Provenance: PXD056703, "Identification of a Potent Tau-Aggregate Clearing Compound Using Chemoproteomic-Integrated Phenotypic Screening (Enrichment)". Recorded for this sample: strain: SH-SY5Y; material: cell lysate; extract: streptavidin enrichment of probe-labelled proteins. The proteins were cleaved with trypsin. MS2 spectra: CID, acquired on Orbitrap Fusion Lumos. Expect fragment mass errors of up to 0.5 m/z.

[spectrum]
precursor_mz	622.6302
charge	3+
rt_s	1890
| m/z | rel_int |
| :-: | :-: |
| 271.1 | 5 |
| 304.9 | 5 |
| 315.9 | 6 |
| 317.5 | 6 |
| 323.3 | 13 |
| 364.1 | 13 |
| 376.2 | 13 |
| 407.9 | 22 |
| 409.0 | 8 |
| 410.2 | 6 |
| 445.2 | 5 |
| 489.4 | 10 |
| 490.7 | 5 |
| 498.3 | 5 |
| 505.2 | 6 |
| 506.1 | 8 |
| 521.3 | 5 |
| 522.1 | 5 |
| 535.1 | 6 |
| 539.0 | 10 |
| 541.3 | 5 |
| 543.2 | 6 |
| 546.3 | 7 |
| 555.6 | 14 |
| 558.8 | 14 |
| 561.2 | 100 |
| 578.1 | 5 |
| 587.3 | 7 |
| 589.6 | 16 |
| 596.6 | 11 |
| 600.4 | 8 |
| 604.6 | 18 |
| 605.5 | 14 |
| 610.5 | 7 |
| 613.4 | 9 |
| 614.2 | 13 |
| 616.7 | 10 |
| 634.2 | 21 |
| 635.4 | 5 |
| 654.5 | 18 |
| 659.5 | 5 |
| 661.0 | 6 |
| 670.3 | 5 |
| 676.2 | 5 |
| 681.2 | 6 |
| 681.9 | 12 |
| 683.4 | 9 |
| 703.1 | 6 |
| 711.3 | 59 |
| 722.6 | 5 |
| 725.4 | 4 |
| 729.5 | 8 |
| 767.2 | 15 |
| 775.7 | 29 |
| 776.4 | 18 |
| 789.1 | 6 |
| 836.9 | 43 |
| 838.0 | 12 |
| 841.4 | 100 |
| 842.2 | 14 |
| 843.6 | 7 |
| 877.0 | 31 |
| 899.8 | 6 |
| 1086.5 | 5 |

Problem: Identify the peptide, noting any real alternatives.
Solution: IAMENDDGRTEEEK(tmt) - 0.99

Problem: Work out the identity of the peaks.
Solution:
315.9: b3
376.2: y1
445.2: b4
505.2: y2
539.0: y7²⁺
561.2: y12³⁺
596.6: y8²⁺
634.2: y3
635.4: y3 M+1
654.5: y9²⁺
681.2: b12²⁺
711.3: y10²⁺
775.7: y11²⁺
789.1: b7
841.4: y12²⁺
877.0: y13²⁺

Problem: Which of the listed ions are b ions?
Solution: b3, b4, b7 and b12.